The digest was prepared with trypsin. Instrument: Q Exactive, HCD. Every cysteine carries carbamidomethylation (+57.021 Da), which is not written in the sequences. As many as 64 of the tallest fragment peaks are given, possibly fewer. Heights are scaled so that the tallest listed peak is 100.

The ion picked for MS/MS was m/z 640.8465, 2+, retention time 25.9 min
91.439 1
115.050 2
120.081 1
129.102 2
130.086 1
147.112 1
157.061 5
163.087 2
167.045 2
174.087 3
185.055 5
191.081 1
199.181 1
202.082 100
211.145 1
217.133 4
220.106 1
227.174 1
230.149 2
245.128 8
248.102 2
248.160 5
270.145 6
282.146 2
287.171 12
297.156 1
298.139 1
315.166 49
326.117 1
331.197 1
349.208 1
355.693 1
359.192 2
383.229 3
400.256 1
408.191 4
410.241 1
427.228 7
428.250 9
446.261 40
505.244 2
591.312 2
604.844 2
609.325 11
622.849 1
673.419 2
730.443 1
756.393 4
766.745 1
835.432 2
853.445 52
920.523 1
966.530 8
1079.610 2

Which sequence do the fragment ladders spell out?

Neutral precursor mass: 1279.678 Da, from m/z 640.8465 at charge 2+.

y ions: C-terminus first, starting mass water plus a proton (19.018):
y1 147.112: +128.094 = K
y2 248.160: +101.048 = T
y3 349.208: +101.048 = T
y4 446.261: +97.053 = P
y5 609.325: +163.064 = Y
y6 756.393: +147.068 = F
y7 853.445: +97.052 = P
y8 966.530: +113.085 = L/I
y9 1079.610: +113.080 = L/I
Subtracting the last y ion from MH+: 201.08 = a gap that could be N + S

We read the b series from the N-terminus, starting from a proton (1.007):
b2 202.082: +201.075 = a gap that could be N + S
b3 315.166: +113.084 = L/I
b4 428.250: +113.084 = L/I
b ion 835.432: +407.182 = a gap, left open

Reading, N- to C-terminus: [201.075]LLPFYPTTK (unresolved stretches are given as masses). Read L as L or I.

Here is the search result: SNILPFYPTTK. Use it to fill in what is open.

SN accounts for the 201.075 gap (calc. 201.075).
Whole peptide: calculated 1279.681 Da, measured 1279.678.

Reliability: 0.99
Fragment assignments:
| m/z | ion |
|---|---|
| 120.081 | imm. F |
| 129.102 | y1-H2O |
| 130.086 | y1-NH3 |
| 147.112 | y1 |
| 174.087 | a2 |
| 185.055 | b2-NH3 |
| 199.181 | internal-IL-CO |
| 202.082 | b2 |
| 211.145 | internal-LP |
| 217.133 | internal-PF-CO |
| 227.174 | internal-IL |
| 230.149 | y2-H2O |
| 245.128 | internal-PF |
| 248.160 | y2 |
| 287.171 | a3 |
| 297.156 | b3-H2O |
| 298.139 | b3-NH3 |
| 315.166 | b3 |
| 331.197 | y3-H2O |
| 349.208 | y3 |
| 400.256 | a4 |
| 408.191 | internal-PFY |
| 410.241 | b4-H2O |
| 427.228 | y7 2+ |
| 428.250 | b4 |
| 446.261 | y4 |
| 505.244 | internal-PFYP |
| 591.312 | y5-H2O |
| 609.325 | y5 |
| 756.393 | y6 |
| 835.432 | b7 |
| 853.445 | y7 |
| 966.530 | y8 |
| 1079.610 | y9 |